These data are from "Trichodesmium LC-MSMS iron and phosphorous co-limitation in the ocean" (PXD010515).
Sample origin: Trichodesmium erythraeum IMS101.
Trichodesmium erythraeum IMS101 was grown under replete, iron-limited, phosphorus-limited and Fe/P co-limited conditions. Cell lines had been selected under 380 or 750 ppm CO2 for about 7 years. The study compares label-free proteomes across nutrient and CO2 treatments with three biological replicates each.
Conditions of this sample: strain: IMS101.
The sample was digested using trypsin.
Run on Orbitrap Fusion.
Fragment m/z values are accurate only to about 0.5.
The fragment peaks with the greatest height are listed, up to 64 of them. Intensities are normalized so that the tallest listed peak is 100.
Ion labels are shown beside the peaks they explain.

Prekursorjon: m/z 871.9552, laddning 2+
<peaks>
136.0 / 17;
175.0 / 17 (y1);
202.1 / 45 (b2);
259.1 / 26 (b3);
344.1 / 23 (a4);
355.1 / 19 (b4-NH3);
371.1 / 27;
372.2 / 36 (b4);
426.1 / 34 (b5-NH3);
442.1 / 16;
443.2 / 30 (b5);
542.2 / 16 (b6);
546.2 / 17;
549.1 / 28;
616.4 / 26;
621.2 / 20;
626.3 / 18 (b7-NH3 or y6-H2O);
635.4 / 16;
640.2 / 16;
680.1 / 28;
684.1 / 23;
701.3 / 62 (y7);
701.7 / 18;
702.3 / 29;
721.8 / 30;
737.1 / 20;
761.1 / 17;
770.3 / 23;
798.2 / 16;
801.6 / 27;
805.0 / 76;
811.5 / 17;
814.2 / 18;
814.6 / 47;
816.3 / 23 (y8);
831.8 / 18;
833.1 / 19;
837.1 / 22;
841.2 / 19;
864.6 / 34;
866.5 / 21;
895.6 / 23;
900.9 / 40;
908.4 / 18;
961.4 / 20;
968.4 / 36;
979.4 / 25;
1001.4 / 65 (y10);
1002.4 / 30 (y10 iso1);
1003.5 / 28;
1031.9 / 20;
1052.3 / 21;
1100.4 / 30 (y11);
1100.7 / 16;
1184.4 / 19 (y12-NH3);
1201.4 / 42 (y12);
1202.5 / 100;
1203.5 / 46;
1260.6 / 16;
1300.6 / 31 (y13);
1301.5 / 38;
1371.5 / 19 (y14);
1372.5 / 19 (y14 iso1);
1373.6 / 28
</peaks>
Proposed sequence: NSGLAVTVANDGVEALGR - almost certain, 99%
Mods: none | Molecular formula: C72H123N23O27 | Calculated mass: 1741.8959 Da | Intensity explained: 34% | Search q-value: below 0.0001 | Protein match: Response regulator receiver protein (Tery_3248, Q10ZG2) | Location: 23-40 | Organism: Trichodesmium erythraeum | Residues whose order the peaks leave open: N1-S2, A9-N10, G12-G17